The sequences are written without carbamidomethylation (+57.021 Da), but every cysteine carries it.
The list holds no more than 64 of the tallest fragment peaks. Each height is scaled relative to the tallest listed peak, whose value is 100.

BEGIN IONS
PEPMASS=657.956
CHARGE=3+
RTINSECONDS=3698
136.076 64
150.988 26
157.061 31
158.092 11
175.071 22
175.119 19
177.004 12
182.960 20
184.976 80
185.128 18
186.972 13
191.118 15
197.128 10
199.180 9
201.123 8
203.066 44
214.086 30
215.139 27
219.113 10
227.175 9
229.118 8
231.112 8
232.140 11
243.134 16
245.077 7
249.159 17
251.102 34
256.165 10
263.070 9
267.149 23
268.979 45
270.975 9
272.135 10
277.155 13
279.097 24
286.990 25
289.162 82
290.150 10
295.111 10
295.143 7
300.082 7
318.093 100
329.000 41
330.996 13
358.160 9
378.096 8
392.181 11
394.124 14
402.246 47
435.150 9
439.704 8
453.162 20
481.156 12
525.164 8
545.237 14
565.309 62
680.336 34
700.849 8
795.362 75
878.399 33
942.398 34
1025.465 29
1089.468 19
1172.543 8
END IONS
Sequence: SDDYLAAFFM(ox)DDYIGGR
Probability correct: 99%
Mods: oxidation on M10
Chemical formula: C88H122N20O30S
Calculated monoisotopic mass: 1970.8356 Da
Explained intensity: 68%
Cleavages seen: 12 of 16
Taxon: Roseburia intestinalis
Peak annotations:
318.093 b_3
289.162 y_3
795.362 y_7
136.076 imm(Y)
565.309 y_5
402.246 y_4
203.066 b_2
680.336 y_6
942.398 y_8
251.102 int. DY-CO
878.399 y_8-CH4SO
1025.465 y_9-CH4SO
279.097 int. DY
267.149 int. FF-CO
175.071 a_2
453.162 a_4
1089.468 y_9
175.119 y_1
185.128 int. LA
249.159 int. YL-CO
191.118 int. AF-CO
394.124 int. DDY
545.237 y_9++
277.155 int. YL
481.156 b_4
392.181 int. DYL
158.092 y_1-NH3
232.140 y_2
290.150 int. AAF
272.135 y_3-NH3
256.165 int. LAA
295.111 int. FM(ox)
219.113 int. AF
263.070 int. M(ox)D
378.096 int. M(ox)DD
525.164 int. FM(ox)DD
1172.543 y_10-CH4SO
300.082 b_3-H2O
295.143 int. FF

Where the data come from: Organism: Roseburia intestinalis L1-82. Conditions of this sample: strain: L1-82; genome: PRJNA30005; medium: YCFA with 0.5% glucose; time: mid-exponential phase. Proteins were digested with trypsin. Mass spectrometer Q Exactive, fragmentation HCD.